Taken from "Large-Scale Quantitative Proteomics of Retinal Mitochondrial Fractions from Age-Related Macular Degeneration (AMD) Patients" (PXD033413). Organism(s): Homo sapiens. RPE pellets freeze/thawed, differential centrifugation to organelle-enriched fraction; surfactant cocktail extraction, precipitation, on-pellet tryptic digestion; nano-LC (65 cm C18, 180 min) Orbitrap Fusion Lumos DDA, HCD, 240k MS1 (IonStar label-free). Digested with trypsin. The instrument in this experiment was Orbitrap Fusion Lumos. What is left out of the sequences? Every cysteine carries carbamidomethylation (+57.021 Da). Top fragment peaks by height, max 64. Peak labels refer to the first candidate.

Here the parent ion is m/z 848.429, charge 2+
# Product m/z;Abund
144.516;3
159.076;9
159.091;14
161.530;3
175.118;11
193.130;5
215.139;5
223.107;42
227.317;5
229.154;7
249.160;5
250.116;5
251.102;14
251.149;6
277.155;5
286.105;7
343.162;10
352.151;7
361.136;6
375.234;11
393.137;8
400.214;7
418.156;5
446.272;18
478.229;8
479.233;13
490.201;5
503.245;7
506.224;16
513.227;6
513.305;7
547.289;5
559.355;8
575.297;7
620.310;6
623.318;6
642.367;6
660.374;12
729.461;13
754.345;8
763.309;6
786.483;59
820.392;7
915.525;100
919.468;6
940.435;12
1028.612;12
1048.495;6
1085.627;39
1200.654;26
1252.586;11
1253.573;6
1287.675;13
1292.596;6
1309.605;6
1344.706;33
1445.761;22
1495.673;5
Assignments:
mz,ion
175.118,y_1+
375.234,y_3+
446.272,y_4+
559.355,y_5+
729.461,y_7+
786.483,y_8+
915.525,y_9+
1028.612,y_10+
1085.627,y_11+
1200.654,y_12+
1287.675,y_13+
1344.706,y_14+
1445.761,y_15+
251.102,b_2+
352.151,b_3+
223.107,a_2+
159.076,internal TG
361.136,internal TGSD
Hits:
#1 SYTGSDGIEGGLLASIR | 0.99
Chemical formula: C72H118N20O27; Explained intensity: 61%; Bond coverage: 13 of 16; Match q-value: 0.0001; Protein: Golgi-resident adenosine 3',5'-bisphosphate 3'-phosphatase (BPNT2, Q9NX62); Taxon: Homo sapiens; Order not fixed by the main ion series: S1-Y2, G11-L12, S15-I16